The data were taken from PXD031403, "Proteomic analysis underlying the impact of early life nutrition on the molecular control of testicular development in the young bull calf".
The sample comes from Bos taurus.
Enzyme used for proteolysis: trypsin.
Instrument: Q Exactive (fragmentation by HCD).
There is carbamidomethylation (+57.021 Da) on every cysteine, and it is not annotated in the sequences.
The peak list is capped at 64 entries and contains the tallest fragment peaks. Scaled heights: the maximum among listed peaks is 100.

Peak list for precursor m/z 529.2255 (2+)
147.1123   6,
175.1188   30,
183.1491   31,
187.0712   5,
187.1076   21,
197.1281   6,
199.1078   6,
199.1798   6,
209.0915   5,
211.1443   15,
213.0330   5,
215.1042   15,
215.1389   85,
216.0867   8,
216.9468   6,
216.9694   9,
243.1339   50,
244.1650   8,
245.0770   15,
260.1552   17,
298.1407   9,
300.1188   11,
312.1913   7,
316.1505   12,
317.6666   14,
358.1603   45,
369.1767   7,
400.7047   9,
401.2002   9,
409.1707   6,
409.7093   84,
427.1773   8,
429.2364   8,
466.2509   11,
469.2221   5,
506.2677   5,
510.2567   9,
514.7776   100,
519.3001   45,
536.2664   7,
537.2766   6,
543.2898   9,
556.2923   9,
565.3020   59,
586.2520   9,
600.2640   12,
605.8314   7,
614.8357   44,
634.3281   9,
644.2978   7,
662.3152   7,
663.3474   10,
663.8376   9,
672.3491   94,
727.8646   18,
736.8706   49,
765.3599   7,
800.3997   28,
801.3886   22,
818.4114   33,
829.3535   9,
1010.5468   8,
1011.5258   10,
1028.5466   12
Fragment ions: y1 +R at 175.1188; y3 +FM[+15.9949] at 469.2221; y4 +M at 600.2640; y4-CH4SO at 536.2664
Interpretation: GGDEVMFM[+15.9949]R
Confidence in the match: medium, 80%
Could also be: GGDEVM[+15.9949]FMR - very low, 10%
From protein: Translocation protein SEC63 homolog (SEC63, A0AAA9TG38); Position in protein: 218-226